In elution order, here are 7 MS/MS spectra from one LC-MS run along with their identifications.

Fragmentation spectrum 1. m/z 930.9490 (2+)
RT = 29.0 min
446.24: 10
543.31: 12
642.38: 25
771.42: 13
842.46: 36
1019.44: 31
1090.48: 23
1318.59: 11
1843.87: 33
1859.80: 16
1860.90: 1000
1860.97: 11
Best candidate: SVKDLVEAGADNTDNANK
Estimated probability: 90%
Runners-up: -
Modifications: none
Monoisotopic mass: 1859.8861 Da
Precursor mass error: -1.4 ppm
Taxon: Chryseobacterium nematophagum
Annotation: 446.24 [y4], 543.31 [b5], 642.38 [b6], 771.42 [b7], 842.46 [b8], 1019.44 [y10], 1090.48 [y11], 1318.59 [y13], 1860.90 [p]

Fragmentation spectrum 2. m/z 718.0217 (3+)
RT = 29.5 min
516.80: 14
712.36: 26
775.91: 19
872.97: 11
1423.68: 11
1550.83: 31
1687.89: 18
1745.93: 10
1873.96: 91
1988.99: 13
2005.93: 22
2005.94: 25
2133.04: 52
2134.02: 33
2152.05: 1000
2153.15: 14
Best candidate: YDEGHGFGKEPNRIELYK
Estimated probability: 90%
Runners-up: -
Modifications: none
Monoisotopic mass: 2151.0385 Da
Precursor mass error: +2.2 ppm
Annotation: 516.80 [y8++], 712.36 [p-NH3+++], 775.91 [y13++], 872.97 [y15++], 1550.83 [y13], 1687.89 [y14], 1873.96 [y16], 1988.99 [y17], 2005.94 [b17], 2152.05 [p]

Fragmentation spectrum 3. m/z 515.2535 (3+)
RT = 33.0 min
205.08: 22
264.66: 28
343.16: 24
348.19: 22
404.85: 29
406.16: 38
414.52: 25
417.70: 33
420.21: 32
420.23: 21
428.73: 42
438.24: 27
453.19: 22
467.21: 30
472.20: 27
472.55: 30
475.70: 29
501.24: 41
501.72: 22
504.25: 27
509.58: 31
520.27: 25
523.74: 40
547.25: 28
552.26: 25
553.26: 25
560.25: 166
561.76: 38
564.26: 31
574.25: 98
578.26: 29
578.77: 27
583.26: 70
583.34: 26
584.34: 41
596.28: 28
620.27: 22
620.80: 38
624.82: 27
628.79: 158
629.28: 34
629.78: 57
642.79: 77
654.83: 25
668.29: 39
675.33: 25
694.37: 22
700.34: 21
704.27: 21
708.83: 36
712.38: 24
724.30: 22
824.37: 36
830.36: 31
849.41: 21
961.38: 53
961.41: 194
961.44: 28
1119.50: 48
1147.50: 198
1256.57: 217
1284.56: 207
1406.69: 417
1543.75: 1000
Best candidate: HFRDEFEWHIK
Estimated probability: 99%
Runners-up: -
Modifications: none
Monoisotopic mass: 1542.7368 Da
Precursor mass error: +1.2 ppm
Taxon: Chryseobacterium nematophagum
Annotation: 343.16 [b5++], 406.16 [EFE internal], 472.20 [b7-H2O++], 509.58 [p-NH3+++], 552.26 [y8++], 574.25 [b8++], 583.34 [y4], 642.79 [b9++], 668.29 [b5-NH3], 694.37 [y5-H2O], 712.38 [y5], 961.41 [b7], 1119.50 [a8], 1147.50 [b8], 1256.57 [a9], 1284.56 [b9], 1406.69 [y10], 1543.75 [p]

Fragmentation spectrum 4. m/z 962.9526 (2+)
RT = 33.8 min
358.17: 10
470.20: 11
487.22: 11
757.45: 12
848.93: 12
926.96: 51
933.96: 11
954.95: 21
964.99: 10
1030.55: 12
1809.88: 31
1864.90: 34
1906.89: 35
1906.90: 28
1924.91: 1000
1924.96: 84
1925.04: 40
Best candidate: DNKEFTC[Carbamidomethyl]GTDESPIAIK
Estimated probability: 90%
Runners-up: -
Modifications: carbamidomethylation on C7
Monoisotopic mass: 1923.8884 Da
Precursor mass error: +1.2 ppm
Taxon: Chryseobacterium nematophagum
Annotation: 358.17 [b3], 470.20 [b4-NH3], 487.22 [b4], 757.45 [y7], 1030.55 [y10], 1809.88 [y16], 1924.91 [p]

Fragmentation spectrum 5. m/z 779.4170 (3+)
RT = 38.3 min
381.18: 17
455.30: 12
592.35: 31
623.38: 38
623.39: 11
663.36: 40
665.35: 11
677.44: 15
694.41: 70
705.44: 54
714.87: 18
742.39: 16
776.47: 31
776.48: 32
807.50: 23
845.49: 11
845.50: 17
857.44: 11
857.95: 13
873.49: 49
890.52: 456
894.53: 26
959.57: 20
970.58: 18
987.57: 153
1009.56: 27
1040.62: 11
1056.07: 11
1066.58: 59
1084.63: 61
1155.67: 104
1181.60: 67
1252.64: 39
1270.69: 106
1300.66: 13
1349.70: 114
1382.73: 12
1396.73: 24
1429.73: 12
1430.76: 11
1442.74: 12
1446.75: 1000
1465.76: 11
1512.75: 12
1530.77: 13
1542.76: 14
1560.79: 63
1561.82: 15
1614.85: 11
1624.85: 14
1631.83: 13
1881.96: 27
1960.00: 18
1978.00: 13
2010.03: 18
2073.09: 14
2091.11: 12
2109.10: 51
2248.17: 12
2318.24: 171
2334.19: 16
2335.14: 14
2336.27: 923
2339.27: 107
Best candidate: VKNIHASGVC[Carbamidomethyl]VVSKTPDIANAR
Estimated probability: 90%
Runners-up: -
Modifications: carbamidomethylation on C10
Monoisotopic mass: 2335.2430 Da
Precursor mass error: -5.9 ppm
Annotation: 455.30 [b4], 592.35 [b5], 857.44 [y8], 1270.69 [y12], 1430.76 [y13], 1881.96 [y18], 1960.00 [b19-NH3], 1978.00 [y19-NH3], 2073.09 [b20-H2O], 2091.11 [b20], 2109.10 [y20]

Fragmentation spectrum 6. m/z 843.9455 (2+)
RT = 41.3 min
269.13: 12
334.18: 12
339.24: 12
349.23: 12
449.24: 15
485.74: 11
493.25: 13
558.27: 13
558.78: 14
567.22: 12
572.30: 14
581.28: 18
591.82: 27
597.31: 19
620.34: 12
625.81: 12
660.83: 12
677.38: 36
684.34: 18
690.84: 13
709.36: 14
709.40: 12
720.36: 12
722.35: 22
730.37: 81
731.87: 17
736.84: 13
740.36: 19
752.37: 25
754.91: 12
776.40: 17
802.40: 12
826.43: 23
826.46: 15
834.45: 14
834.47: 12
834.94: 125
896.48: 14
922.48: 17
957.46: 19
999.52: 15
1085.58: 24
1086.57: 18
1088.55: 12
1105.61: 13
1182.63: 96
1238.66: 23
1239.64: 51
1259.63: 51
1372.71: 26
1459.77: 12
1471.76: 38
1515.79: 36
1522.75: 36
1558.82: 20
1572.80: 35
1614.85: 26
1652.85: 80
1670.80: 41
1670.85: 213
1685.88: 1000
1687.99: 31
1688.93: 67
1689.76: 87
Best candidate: QVSLGSYKDIFSNTK
Estimated probability: 99%
Runners-up: -
Modifications: none
Monoisotopic mass: 1685.8625 Da
Precursor mass error: +8.3 ppm
Taxon: Chryseobacterium nematophagum
Annotation: 449.24 [y4], 572.30 [b6], 709.40 [y6], 720.36 [b13++], 730.37 [y13++], 834.94 [p-H2O++], 1238.66 [b11], 1259.63 [y11], 1372.71 [y12], 1459.77 [y13], 1522.75 [b14-H2O], 1558.82 [y14]

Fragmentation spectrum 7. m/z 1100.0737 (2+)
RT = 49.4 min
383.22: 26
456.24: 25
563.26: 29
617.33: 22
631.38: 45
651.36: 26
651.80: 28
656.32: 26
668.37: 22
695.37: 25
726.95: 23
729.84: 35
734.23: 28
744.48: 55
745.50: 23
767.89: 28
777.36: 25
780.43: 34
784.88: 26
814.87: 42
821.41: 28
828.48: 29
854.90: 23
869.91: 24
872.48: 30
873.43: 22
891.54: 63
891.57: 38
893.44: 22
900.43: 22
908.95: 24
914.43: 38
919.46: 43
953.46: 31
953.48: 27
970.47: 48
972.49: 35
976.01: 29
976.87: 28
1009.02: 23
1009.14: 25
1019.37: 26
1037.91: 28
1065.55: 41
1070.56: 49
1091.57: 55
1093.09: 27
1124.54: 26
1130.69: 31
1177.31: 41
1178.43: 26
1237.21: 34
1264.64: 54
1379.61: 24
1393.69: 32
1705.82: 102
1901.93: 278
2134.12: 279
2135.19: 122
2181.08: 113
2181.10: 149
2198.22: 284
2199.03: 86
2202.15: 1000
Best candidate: AIIPVHLFGQC[Carbamidomethyl]ANM[Oxidation]EEILK
Estimated probability: 90%
Runners-up: -
Modifications: carbamidomethylation on C11 and oxidation on M14
Monoisotopic mass: 2198.1228 Da
Precursor mass error: +4.6 ppm
Annotation: 631.38 [b6], 744.48 [b7], 784.88 [b14++], 891.54 [b8], 970.47 [b17++], 1091.57 [p-NH3++], 1705.82 [y14], 1901.93 [y16]

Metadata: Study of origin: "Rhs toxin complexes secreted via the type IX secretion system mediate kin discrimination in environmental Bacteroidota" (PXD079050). The sample originates from Chryseobacterium nematophagum. The sample: material: culture supernatant (secreted proteins); genotype: wild type; time: overnight culture; extract: TCA precipitation. Digest: trypsin. Instrument = timsTOF HT.